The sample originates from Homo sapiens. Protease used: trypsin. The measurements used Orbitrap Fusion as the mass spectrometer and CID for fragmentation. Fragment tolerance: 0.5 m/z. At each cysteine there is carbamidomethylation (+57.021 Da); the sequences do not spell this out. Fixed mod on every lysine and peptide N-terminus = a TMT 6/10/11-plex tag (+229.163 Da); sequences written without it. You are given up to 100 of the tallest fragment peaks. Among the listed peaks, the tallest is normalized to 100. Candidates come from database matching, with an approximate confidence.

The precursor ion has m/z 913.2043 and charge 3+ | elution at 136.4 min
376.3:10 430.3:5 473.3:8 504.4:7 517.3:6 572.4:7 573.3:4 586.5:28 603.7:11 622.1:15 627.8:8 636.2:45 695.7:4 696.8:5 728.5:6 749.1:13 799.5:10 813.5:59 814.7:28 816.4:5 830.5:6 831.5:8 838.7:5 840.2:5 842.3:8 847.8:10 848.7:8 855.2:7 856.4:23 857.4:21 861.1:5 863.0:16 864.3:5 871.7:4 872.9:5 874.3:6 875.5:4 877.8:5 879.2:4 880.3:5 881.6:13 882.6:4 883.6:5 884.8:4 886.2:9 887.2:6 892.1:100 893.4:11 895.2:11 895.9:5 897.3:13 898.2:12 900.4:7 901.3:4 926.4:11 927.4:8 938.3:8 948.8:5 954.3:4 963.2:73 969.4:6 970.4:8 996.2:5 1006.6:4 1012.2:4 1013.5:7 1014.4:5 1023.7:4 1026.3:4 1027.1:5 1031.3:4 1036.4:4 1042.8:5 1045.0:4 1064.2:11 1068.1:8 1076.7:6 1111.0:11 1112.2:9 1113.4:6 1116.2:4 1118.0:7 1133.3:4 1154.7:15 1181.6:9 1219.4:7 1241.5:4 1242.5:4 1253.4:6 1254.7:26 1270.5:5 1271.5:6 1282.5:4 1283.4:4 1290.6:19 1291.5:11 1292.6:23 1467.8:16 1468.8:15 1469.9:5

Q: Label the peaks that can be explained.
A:
963.2  b14 2+
813.5  y5
636.2  b8 2+
814.7  y5 M+1
586.5  b7 2+
1467.8  y11
1468.8  y11 M+1
1154.7  y17 2+
749.1  b10 2+
1111.0  y16 2+
926.4  y6
376.3  y1
1181.6  b18 2+
1068.1  b16 2+
927.4  y6 M+1
504.4  y2
1219.4  y18 2+
517.3  b3
1027.1  y14 2+
430.3  b2

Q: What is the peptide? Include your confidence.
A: AESPAEKVPEESVLPLVQK
Probability correct: 99%
Other contenders: n/a

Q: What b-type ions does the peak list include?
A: b2, b3, b7, b8, b10, b14, b16 and b18.

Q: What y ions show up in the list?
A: y1, y2, y5, y6, y11, y14, y16, y17 and y18.

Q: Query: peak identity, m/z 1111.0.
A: The ion at m/z 1111.0 is y16 2+, corresponding to the last 16 residues (PAEKVPEESVLPLVQK), charge 2+.

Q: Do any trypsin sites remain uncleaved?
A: No cut occurred after K7, so the count is 1.